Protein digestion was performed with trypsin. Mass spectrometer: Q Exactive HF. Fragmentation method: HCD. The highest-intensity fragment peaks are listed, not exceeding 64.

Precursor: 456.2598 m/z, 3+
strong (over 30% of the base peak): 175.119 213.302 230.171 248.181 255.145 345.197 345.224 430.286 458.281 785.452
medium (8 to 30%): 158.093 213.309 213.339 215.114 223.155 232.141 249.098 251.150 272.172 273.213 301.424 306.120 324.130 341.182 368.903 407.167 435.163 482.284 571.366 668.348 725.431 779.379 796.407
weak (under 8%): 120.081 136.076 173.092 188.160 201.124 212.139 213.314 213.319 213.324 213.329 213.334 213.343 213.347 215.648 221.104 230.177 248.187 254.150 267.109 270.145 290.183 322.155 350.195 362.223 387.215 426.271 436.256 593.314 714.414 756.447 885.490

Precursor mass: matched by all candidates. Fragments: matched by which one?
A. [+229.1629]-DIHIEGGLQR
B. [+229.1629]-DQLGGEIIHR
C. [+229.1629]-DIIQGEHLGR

C, [+229.1629]-DIIQGEHLGR. The number of matched b and y ions is 3 for A, 2 for B and 11 for C.

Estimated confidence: 99%
Annotated peaks: 158.093 (y1-NH3); 175.119 (y1); 215.114 (y2-NH3); 223.155 (int. HL-CO); 230.171 (tag ion); 232.141 (y2); 249.098 (int. EH-H2O); 251.150 (int. HL); 267.109 (int. EH); 306.120 (int. GEH-H2O); 324.130 (int. GEH); 345.197 (b1); 345.224 (y3); 430.286 (a2); 458.281 (b2); 482.284 (y4); 571.366 (b3); 593.314 (y5-H2O); 668.348 (y6); 756.447 (b5); 779.379 (y7-NH3); 796.407 (y7); 885.490 (b6)